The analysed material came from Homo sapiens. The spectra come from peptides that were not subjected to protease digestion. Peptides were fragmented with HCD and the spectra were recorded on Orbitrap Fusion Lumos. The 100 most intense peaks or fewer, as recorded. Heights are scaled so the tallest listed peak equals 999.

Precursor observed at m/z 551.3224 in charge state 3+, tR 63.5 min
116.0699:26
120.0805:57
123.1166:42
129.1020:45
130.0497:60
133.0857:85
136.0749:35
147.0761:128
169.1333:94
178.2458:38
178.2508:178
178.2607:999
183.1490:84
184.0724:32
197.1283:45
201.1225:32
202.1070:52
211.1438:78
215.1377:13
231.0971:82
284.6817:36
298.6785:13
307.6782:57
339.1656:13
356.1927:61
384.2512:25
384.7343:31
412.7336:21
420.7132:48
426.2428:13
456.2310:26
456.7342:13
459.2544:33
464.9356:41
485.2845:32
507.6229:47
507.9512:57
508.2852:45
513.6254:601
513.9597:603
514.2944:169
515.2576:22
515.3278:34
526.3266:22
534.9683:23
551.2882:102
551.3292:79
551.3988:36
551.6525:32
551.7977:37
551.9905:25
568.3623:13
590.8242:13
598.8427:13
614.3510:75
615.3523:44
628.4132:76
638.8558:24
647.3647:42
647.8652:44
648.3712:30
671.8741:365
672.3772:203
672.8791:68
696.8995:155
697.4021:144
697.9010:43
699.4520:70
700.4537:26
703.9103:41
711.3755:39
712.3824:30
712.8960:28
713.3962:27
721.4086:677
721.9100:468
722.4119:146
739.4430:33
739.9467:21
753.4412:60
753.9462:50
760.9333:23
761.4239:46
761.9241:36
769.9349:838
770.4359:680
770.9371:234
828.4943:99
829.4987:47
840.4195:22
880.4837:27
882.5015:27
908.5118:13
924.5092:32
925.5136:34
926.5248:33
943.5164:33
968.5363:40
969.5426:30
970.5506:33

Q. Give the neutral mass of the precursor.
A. The m/z less the proton mass (1.00728), all multiplied by 3, is 1650.945 Da.

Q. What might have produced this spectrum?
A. LPVGRSVDEALRLVQ
Confidence: very strong, 99%
Close rivals: none found

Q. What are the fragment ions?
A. 130.0497 -> y1-17, 147.0761 -> y1, 169.1333 -> internal-PV-28, 183.1490 -> a2, 197.1283 -> internal-PV, 211.1438 -> b2, 412.7336 -> b8(2+), 513.6254 -> y14(3+), 513.9597 -> y14(3+) isotope, 514.2944 -> y14(3+) 2nd isotope, 515.3278 -> y4, 628.4132 -> y5, 638.8558 -> b12-17(2+), 647.3647 -> b12(2+), 647.8652 -> b12(2+) isotope, 648.3712 -> b12(2+) 2nd isotope, 671.8741 -> y12(2+), 672.3772 -> y12(2+) isotope, 672.8791 -> y12(2+) 2nd isotope, 699.4520 -> y6, 700.4537 -> y6 isotope, 703.9103 -> b13(2+), 712.8960 -> y13-17(2+), 713.3962 -> y13-17(2+) isotope, 721.4086 -> y13(2+), 721.9100 -> y13(2+) isotope, 722.4119 -> y13(2+) 2nd isotope, 753.4412 -> b14(2+), 753.9462 -> b14(2+) isotope, 760.9333 -> y14-18(2+), 761.4239 -> y14-17(2+), 761.9241 -> y14-17(2+) isotope, 769.9349 -> y14(2+), 770.4359 -> y14(2+) isotope, 770.9371 -> y14(2+) 2nd isotope, 828.4943 -> y7, 829.4987 -> y7 isotope, 925.5136 -> y8-18, 926.5248 -> y8-18 isotope, 943.5164 -> y8